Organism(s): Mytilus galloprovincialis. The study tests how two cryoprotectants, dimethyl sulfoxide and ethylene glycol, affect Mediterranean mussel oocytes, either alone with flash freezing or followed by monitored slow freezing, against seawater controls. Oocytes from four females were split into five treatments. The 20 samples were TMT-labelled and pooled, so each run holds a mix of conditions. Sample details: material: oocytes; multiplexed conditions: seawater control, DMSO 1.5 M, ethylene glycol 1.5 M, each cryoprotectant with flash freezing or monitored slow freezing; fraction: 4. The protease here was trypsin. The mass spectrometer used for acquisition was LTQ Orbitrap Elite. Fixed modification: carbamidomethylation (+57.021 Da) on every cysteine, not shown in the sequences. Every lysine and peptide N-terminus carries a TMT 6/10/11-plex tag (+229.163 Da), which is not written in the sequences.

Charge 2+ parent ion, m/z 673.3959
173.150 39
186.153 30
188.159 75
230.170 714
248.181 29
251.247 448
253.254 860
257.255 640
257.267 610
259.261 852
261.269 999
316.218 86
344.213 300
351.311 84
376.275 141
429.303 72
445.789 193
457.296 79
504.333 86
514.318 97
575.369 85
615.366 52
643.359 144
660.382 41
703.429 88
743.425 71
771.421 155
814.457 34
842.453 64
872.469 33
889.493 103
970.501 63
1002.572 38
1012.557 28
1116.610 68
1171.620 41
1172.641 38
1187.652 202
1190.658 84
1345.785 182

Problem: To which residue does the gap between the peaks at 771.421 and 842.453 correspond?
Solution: The gap equals 71.032 and corresponds to alanine (A), which has a residue mass of 71.037.

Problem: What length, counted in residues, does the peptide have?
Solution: The peptide is 8 residues long.

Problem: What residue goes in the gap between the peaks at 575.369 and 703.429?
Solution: Difference 128.060, in line with glutamine (Q) (residue mass 128.059).

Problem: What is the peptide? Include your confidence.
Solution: NLGEQAQK 0.99

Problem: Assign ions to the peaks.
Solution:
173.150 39 ?
186.153 30 ?
188.159 75 ?
230.170 714 intact tag
248.181 29 ?
251.247 448 ?
253.254 860 ?
257.255 640 ?
257.267 610 ?
259.261 852 ?
261.269 999 ?
316.218 86 a_1
344.213 300 b_1
351.311 84 ?
376.275 141 y_1
429.303 72 a_2
445.789 193 ?
457.296 79 b_2
504.333 86 y_2
514.318 97 b_3
575.369 85 y_3
615.366 52 a_4
643.359 144 b_4
660.382 41 ?
703.429 88 y_4
743.425 71 a_5
771.421 155 b_5
814.457 34 y_5-H2O
842.453 64 b_6
872.469 33 y_6-NH3
889.493 103 y_6
970.501 63 ?
1002.572 38 y_7
1012.557 28 ?
1116.610 68 ?
1171.620 41 ?
1172.641 38 ?
1187.652 202 ?
1190.658 84 ?
1345.785 182 precursor

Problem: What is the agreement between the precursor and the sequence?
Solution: The expected m/z is 673.3956, making the error +0.4 ppm.

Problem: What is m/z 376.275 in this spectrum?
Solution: For m/z 376.275, the assignment is y_1: the last residue (K), charge 1+.

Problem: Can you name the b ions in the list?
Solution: b1, b2, b3, b4, b5 and b6.

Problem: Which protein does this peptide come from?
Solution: Golgi integral membrane protein 4 (MGAL_10B053528, A0A8B6G398), residues 290 to 297.